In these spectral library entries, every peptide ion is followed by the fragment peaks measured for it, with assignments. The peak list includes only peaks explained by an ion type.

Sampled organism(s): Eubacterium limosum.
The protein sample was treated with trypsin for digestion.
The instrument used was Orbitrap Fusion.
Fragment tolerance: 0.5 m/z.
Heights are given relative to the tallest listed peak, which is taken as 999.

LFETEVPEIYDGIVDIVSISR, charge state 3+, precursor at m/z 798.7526
- 262.2 | 68 y2
- 375.2 | 246 y3
- 462.2 | 518 y4
- 463.3 | 183 y4 isotope
- 561.4 | 304 y5
- 620.4 | 108 b5
- 669.0 | 94 b11++ or y12++
- 674.4 | 117 y6
- 675.4 | 53 y6 isotope
- 697.3 | 56 b12++
- 701.4 | 153 b6-H2O
- 702.4 | 56 b6-H2O isotope
- 719.4 | 657 b6
- 720.4 | 245 b6 isotope
- 753.9 | 284 b13++
- 781.1 | 75 y14-H2O++
- 789.4 | 520 y7
- 790.4 | 109 y7 isotope
- 838.7 | 769 y15++
- 888.6 | 346 y8
- 889.5 | 188 y8 isotope
- 917.4 | 208 b16++ or a8
- 945.6 | 63 b8
- 967.2 | 999 b17++
- 1001.8 | 170 b18-H2O++ or y9
- 1010.7 | 216 b18++
- 1058.6 | 447 y10 or b9
- 1067.9 | 89 y19++
- 1101.8 | 62 b20-H2O++
- 1110.7 | 231 b20++
- 1393.8 | 114 b12
- 1394.8 | 70 b12 isotope
- 1506.8 | 79 b13
Estimated confidence: 99%